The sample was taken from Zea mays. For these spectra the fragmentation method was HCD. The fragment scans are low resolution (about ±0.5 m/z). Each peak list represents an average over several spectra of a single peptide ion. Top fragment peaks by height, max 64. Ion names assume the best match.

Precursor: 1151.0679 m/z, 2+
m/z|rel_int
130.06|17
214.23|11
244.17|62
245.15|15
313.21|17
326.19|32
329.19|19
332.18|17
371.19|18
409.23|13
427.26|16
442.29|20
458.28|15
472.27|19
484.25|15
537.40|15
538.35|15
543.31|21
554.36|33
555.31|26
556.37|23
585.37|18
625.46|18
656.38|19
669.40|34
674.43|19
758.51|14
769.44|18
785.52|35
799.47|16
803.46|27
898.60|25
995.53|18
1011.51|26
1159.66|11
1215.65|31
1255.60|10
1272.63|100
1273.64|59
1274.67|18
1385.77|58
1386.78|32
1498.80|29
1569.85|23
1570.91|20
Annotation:
y11: 1272.63
y2: 244.17
y11 isotope: 1273.64
y12: 1385.77
y14++ or b8-H2O: 785.52
y5: 669.40
y4: 554.36
b3-H2O: 326.19
y12 isotope: 1386.78
y10: 1215.65
y13: 1498.80
b8: 803.46
y8: 1011.51
b9-H2O: 898.60
y14: 1569.85
y14 isotope: 1570.91
y1-NH3: 130.06
y4-NH3: 537.40
y11-NH3: 1255.60
Proposed peptide: ELTETSAALLGGFNVEDYFPK
Probability correct: 0.90
Modifications: none
Elemental formula: C105H157N23O35
Calculated monoisotopic mass: 2300.1212 Da
Matched intensity: 60%
Backbone bonds with an ion: 9 of 20
Organism: Zea mays
Order not shown by the fragments: E1-A7, G12-F13, N14-E16, Y18-F19, P20-K21